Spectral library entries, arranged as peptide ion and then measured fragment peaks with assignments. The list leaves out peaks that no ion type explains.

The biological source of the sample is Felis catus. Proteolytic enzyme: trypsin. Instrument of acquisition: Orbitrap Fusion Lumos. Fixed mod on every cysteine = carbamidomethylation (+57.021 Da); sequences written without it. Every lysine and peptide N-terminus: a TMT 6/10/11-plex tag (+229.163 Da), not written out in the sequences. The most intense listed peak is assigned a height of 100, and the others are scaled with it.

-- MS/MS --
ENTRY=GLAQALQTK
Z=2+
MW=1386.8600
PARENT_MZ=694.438
m/z;Intensity;annotation
101.071;4;immonium Q
200.103;4;int(AQ)
230.170;100;whole tag
259.196;7;a(1)
287.191;30;b(1)
372.281;32;a(2)
376.276;70;y(1)
400.275;40;b(2)
443.319;9;a(3)
471.312;42;b(3)
477.323;40;y(2)
571.375;9;a(4)
588.355;5;y(3)-NH3
599.371;60;b(4)
605.383;41;y(3)
642.412;16;a(5)
670.408;57;b(5)
685.429;20;precursor-H2O(2+)
685.924;39;precursor-NH3(2+)
718.465;43;y(4)
755.493;8;a(6)
783.492;48;b(6)
789.503;38;y(5)
883.554;7;a(7)
900.535;7;y(6)-NH3
911.549;37;b(7)
917.562;29;y(6)
988.598;38;y(7)
1012.598;12;b(8)
1101.678;6;y(8)
How sure: almost certain

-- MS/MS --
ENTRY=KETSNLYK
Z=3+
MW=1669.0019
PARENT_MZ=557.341
m/z;Intensity;annotation
136.075;6;immonium Y
230.169;56;whole tag
294.217;9;b(1)(2+)
358.738;29;b(2)(2+)
376.275;42;y(1)
409.261;17;b(3)(2+)
452.777;21;b(4)(2+)
500.793;3;b(5)-H2O(2+)
509.799;100;b(5)(2+)
539.338;62;y(2)
551.335;35;precursor-H2O(3+)
551.664;73;precursor-NH3(3+)
566.341;57;b(6)(2+)
587.427;3;b(1)
647.872;24;b(7)(2+)
652.421;24;y(3)
716.467;5;b(2)
749.437;28;y(4)-NH3
766.465;16;y(4)
853.496;21;y(5)
954.543;24;y(6)
1018.590;16;b(5)
1065.582;4;y(7)-H2O
1083.585;12;y(7)
1103.673;7;a(6)
1131.672;13;b(6)
1294.736;6;b(7)
How sure: almost certain

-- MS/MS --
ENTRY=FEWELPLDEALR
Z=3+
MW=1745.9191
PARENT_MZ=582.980
m/z;Intensity;annotation
102.055;19;immonium E
120.080;66;immonium F
159.091;32;immonium W
175.118;41;y(1)
230.170;49;whole tag
326.170;16;int(PLD)
359.242;19;y(3)
407.226;17;y(7)(2+)
488.281;25;y(4)
506.279;29;b(2)
603.311;23;y(5)
692.351;25;b(3)
716.393;32;y(6)
793.406;24;a(4)
813.446;66;y(7)
821.402;100;b(4)
How sure: almost certain